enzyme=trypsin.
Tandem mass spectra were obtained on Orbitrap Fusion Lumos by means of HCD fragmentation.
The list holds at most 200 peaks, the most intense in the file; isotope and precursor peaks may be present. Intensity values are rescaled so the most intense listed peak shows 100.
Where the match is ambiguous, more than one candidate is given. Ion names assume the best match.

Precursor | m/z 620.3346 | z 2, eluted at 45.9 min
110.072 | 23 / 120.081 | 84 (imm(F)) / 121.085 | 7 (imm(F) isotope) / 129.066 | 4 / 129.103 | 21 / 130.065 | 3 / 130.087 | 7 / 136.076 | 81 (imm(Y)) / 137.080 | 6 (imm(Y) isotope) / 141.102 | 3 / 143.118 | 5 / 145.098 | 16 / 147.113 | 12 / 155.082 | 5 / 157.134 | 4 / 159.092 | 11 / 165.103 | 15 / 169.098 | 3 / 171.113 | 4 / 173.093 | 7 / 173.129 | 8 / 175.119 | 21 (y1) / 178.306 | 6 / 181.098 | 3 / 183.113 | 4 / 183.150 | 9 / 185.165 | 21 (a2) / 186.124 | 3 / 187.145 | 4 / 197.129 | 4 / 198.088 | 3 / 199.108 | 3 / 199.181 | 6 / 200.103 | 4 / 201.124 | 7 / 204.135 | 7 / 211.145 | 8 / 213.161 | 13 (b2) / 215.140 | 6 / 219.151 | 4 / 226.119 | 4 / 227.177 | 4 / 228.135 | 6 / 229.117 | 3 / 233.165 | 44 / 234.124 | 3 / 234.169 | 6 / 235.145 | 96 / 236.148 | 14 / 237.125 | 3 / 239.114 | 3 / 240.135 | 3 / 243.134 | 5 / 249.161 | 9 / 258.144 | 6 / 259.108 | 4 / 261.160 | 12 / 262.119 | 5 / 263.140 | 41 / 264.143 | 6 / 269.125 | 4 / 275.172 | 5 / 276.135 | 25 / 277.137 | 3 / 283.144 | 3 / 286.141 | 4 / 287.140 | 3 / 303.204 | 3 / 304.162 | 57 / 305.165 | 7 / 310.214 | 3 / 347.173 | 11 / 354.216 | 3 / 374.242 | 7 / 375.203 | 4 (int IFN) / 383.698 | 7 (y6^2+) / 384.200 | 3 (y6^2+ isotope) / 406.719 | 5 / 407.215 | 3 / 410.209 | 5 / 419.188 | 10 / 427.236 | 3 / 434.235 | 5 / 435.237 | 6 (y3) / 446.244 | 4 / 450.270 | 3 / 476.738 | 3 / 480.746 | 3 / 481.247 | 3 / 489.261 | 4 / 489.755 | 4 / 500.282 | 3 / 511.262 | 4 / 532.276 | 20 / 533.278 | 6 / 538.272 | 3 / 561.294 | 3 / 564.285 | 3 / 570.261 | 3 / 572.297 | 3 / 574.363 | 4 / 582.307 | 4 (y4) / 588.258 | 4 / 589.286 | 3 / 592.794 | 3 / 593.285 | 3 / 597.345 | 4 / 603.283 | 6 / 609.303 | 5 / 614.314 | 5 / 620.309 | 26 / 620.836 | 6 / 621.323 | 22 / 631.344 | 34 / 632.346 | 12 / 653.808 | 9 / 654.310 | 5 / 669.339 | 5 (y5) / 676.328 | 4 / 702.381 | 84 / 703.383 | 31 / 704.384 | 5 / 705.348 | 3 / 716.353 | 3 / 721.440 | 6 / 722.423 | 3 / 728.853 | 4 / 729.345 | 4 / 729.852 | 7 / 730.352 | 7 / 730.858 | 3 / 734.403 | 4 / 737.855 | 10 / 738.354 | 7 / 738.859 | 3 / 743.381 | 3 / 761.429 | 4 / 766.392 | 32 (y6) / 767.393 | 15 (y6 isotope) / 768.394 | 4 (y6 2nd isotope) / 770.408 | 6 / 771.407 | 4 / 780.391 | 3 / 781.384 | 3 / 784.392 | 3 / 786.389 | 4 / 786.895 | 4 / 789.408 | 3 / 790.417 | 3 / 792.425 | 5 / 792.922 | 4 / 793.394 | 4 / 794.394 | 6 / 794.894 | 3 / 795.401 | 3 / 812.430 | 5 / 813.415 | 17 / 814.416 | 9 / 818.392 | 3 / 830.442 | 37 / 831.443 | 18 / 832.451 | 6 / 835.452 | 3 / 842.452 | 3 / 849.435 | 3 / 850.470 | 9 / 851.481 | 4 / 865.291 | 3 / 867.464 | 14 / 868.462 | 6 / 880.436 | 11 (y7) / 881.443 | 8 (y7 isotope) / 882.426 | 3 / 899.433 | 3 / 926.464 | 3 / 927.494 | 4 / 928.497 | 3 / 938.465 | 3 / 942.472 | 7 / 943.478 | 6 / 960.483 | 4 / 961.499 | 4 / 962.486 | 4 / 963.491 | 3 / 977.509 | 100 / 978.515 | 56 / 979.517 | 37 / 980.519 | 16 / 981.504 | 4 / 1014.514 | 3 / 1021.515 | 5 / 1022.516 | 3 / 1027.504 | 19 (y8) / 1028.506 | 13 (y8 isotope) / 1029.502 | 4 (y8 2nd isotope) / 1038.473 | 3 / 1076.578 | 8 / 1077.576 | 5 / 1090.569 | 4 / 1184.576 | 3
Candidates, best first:
1. VIFNPSFPYR [0.90]
Mods: none
Calculated monoisotopic mass: 1238.6448 Da
Mass error: +7.9 ppm
Explained intensity: 19%
Bonds covered: 7 of 9
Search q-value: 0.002
Residues whose order the peaks leave open: V1-I2, P8-Y9